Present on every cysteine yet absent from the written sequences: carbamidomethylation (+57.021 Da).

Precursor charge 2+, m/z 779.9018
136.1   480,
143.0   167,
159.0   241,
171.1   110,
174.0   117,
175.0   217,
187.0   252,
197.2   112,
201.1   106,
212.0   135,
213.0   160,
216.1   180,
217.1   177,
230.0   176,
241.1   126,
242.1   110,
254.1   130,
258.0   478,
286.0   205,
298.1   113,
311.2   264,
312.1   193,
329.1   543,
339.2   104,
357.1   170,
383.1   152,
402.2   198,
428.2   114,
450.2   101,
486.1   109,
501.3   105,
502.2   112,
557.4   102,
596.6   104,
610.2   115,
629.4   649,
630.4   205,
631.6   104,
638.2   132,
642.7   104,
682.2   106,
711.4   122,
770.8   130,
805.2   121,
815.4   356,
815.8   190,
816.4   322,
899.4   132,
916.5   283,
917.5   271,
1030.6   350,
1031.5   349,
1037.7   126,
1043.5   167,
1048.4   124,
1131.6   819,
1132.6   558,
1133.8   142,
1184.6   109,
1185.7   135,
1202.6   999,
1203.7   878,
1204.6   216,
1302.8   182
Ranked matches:
* AN[Deamidated]AVATNTWGAVNLR [secure]
PTMs: deamidation on N2
Molecular formula: C67H107N21O22
Cleavages seen: 11 of 14
Order taken from the database: A1-N2, G10-A11, N13-L14
Labelled peaks:
ion	m/z
y(1)	175.0
b(2)	187.0
a(3)	230.0
b(3)-NH3	241.1
b(3)	258.0
a(4)	329.1
b(4)-H2O	339.2
b(4)	357.1
y(3)	402.2
b(5)	428.2
y(4)	501.3
y(6)	629.4
y(6)+i	630.4
precursor-H2O^2	770.8
y(7)	815.4
y(8)-NH3	899.4
y(8)	916.5
y(9)	1030.6
y(10)	1131.6
y(10)+i	1132.6
y(11)-H2O	1184.6
y(11)-NH3	1185.7
y(11)	1202.6
y(11)+i	1203.7

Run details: The analysed material came from Arabidopsis thaliana. The sample: material: seedlings (2-week-old); extract: anti-GFP immunoprecipitate. The proteins had been digested by trypsin. Instrument | Orbitrap Fusion. Expect fragment mass errors of up to 0.5 m/z.